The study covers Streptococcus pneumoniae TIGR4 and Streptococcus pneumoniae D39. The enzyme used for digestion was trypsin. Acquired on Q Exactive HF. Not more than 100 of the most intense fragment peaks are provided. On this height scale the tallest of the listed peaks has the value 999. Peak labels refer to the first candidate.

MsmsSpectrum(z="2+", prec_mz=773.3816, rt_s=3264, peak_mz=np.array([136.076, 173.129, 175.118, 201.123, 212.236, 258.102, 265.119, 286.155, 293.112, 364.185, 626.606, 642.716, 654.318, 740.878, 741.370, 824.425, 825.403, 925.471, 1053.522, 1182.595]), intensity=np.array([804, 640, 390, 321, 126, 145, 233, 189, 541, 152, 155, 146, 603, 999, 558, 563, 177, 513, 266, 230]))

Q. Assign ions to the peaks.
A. 136.076 -> Y immonium; 173.129 -> a(2); 175.118 -> y(1); 201.123 -> b(2); 265.119 -> internal TY; 293.112 -> internal YE; 364.185 -> b(3); 654.318 -> y(5); 824.425 -> y(7); 925.471 -> y(8); 1053.522 -> y(9)

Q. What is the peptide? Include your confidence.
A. SIYEQTGISTYQR [almost certain]

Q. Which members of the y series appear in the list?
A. y1, y5, y7, y8 and y9.

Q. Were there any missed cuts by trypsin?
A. No, none.